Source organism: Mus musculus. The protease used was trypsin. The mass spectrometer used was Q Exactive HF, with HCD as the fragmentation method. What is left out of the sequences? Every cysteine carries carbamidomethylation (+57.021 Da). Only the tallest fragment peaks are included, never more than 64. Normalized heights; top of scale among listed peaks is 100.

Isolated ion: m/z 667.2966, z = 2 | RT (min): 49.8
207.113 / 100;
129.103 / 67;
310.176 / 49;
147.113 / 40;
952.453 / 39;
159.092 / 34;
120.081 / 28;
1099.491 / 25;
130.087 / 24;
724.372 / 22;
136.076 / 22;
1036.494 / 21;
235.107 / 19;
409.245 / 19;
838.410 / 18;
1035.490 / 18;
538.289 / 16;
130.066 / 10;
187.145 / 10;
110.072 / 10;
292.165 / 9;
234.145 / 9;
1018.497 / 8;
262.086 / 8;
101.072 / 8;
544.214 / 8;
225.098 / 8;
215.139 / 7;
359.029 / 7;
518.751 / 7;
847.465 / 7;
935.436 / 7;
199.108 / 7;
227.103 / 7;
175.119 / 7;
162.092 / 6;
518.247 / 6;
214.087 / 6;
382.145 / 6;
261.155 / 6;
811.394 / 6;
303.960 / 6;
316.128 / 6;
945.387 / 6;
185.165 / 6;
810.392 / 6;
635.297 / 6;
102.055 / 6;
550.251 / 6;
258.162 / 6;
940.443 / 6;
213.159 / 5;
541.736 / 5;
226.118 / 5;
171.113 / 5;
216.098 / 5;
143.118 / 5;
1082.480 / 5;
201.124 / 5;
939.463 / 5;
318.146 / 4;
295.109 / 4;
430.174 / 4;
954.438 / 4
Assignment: SFM(ox)NNWEVYK
Match probability: 99%
Mods: oxidation on M3
Elemental formula: C61H84N14O18S
Calculated mass: 1332.5809 Da
Mass error: -1.7 ppm
Cleavages seen: 8 of 9
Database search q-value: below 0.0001
Taxon: Mus musculus
Order not fixed by the main ion series: S1-F2
Annotated peaks:
m/z 207.11: a2
m/z 129.10: y1-H2O
m/z 310.18: y2
m/z 147.11: y1
m/z 952.45: y7
m/z 159.09: imm(W)
m/z 120.08: imm(F)
m/z 1099.49: y8
m/z 130.09: y1-NH3
m/z 724.37: y5
m/z 136.08: imm(Y)
m/z 1036.49: y8-CH4SO iso1
m/z 235.11: b2
m/z 409.25: y3
m/z 838.41: y6
m/z 1035.49: y8-CH4SO
m/z 538.29: y4
m/z 292.17: y2-H2O
m/z 262.09: int. M(ox)N
m/z 544.21: int. NNWE
m/z 518.75: y8-CH4SO++ iso1
m/z 935.44: y7-NH3
m/z 518.25: y8-CH4SO++
m/z 382.15: b3
m/z 316.13: int. WE
m/z 635.30: precursor-CH4SO++
m/z 102.06: imm(E)
m/z 550.25: y8++
m/z 541.74: y8-NH3++
m/z 318.15: b3-CH4SO
m/z 430.17: int. NWE